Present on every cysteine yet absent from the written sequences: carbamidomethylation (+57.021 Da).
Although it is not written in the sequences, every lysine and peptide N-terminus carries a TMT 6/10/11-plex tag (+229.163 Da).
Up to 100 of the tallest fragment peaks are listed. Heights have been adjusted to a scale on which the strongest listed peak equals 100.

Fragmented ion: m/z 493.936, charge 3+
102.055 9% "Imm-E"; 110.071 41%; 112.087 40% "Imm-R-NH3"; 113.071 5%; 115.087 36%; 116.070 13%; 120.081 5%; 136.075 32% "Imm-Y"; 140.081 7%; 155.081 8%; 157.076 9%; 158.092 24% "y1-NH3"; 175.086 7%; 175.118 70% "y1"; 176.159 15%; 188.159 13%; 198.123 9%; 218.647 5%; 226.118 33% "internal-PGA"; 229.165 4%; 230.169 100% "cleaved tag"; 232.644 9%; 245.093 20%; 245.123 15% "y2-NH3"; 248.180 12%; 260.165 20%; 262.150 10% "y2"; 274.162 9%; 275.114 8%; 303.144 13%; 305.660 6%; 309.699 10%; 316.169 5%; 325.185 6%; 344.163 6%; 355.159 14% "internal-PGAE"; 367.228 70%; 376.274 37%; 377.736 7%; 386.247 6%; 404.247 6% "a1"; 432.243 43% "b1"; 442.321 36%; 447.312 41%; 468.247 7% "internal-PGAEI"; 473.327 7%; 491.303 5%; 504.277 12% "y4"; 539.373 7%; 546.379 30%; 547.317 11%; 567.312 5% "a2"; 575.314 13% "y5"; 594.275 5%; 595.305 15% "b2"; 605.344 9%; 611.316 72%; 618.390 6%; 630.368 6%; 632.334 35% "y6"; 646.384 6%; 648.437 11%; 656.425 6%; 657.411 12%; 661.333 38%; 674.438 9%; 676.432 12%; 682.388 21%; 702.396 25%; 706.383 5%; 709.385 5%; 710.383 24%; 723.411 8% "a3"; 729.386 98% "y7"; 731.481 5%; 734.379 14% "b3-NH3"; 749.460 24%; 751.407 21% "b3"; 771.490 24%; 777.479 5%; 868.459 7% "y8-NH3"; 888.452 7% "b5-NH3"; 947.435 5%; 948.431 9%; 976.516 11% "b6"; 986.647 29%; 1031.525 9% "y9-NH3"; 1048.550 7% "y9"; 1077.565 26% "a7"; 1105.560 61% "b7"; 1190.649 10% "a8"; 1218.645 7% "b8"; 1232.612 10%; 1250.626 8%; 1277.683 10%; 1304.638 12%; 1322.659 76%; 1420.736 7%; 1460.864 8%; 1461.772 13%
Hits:
1) W[+15.9949]YRPGAEISR (probable, 90%)
Monoisotopic mass: 1478.7833 Da | Intensity explained: 42% | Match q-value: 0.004 | Source protein: Uncharacterized protein (NEMVEDRAFT_v1g214960, A7SNH9) | Species: Nematostella vectensis | Precursor neutral mass: 1478.786 Da

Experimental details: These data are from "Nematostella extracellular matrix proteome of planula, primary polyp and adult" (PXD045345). Biological source: Nematostella vectensis. Experimental condition: material: decellularized mesoglea (extracellular matrix). Digestion enzyme: trypsin. Note that the instrument was Q Exactive.